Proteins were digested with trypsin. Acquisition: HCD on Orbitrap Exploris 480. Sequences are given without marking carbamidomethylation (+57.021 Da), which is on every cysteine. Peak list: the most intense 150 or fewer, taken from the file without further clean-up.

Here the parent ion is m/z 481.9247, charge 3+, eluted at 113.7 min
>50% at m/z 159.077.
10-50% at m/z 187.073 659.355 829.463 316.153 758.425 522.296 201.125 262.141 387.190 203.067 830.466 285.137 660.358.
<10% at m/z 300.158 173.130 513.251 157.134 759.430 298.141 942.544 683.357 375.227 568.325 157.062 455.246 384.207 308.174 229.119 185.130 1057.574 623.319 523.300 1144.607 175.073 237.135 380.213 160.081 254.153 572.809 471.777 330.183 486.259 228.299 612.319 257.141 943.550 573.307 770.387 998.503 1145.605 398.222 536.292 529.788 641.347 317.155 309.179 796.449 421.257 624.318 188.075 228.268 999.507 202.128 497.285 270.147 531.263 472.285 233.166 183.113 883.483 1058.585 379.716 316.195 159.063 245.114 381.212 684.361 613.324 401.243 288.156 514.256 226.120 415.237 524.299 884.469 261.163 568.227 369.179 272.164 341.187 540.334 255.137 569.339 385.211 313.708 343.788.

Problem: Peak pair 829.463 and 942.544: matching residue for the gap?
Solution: Here the gap is 113.081, a match for leucine or isoleucine (L/I) with its residue mass of 113.084.

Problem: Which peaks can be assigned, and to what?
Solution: 262.141 -> y2 +DK; 375.227 -> y3 +L; 522.296 -> y4 +F; 659.355 -> y5 +H; 330.183 -> y5^2+; 758.425 -> y6 +V; 379.716 -> y6^2+; 829.463 -> y7 +A; 415.237 -> y7^2+; 942.544 -> y8 +L; 471.777 -> y8^2+; 1057.574 -> y9 +D; 1144.607 -> y10 +S; 572.809 -> y10^2+; 187.073 -> b2 +DA; 300.158 -> b3 +L; 387.190 -> b4 +S; 245.114 -> y2-NH3; 641.347 -> y5-H2O; 369.179 -> b4-H2O; 159.077 -> a2; 272.164 -> a3; 157.134 -> int(AL-CO); 173.130 -> int(LS-CO); 175.073 -> int(SD-CO); 183.113 -> int(LS-H2O); 185.130 -> int(AL); 201.125 -> int(LS); 203.067 -> int(SD); 229.119 -> int(DL); 233.166 -> int(FL-CO); 237.135 -> int(VH); 257.141 -> int(HF-CO); 261.163 -> int(FL); 285.137 -> int(HF); 298.141 -> int(LSD-H2O); 308.174 -> int(AVH); 316.153 -> int(LSD); 384.207 -> int(VHF); 398.222 -> int(HFL); 421.257 -> int(LAVH); 455.246 -> int(AVHF); 513.251 -> int(HFLD); 160.081 -> a2 isotope; 188.075 -> b2 isotope; 202.128 -> int(LS) isotope; 309.179 -> int(AVH) isotope; 317.155 -> int(LSD) isotope; 385.211 -> int(VHF) isotope; 514.256 -> int(HFLD) isotope; 523.300 -> y4 isotope; 524.299 -> y4 2nd isotope; 573.307 -> y10^2+ isotope; 660.358 -> y5 isotope; 759.430 -> y6 isotope; 830.466 -> y7 isotope; 943.550 -> y8 isotope; 1058.585 -> y9 isotope; 1145.605 -> y10 isotope

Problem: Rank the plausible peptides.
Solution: DALSDLAVHFLDK [almost certain]

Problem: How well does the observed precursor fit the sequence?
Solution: From the calculated m/z, 481.9208, an error of +8.1 ppm follows.